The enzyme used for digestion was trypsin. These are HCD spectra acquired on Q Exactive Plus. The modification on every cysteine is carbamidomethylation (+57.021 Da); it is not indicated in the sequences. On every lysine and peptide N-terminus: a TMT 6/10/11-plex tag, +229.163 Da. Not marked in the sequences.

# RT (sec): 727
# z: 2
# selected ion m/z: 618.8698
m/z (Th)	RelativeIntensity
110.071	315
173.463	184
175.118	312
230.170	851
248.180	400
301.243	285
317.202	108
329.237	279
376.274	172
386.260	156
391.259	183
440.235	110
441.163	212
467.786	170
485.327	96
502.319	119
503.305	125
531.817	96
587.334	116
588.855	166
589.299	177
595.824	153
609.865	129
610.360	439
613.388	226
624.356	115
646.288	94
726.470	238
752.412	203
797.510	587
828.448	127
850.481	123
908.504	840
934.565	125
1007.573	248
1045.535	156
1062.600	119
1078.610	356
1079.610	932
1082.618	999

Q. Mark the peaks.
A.
m/z 175.118: y1
m/z 440.235: y4
m/z 624.356: y6
m/z 752.412: y7
m/z 908.504: y9
m/z 329.237: b1
m/z 386.260: b2
m/z 485.327: b3
m/z 613.388: b4
m/z 726.470: b5
m/z 797.510: b6
m/z 934.565: b7
m/z 467.786: b7^2
m/z 503.305: b8^2
m/z 531.817: b9^2
m/z 301.243: a1
m/z 609.865: precursor-H2O^2
m/z 610.360: precursor-NH3^2
m/z 110.071: imm H
m/z 230.170: cleaved tag

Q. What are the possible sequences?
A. VGVQLAHAGR
ID confidence: 99%

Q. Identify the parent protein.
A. NADH:flavin oxidoreductase/NADH oxidase N-terminal domain-containing protein (CTHT_0052870, G0SDS9, Chaetomium thermophilum), residues 134 to 143.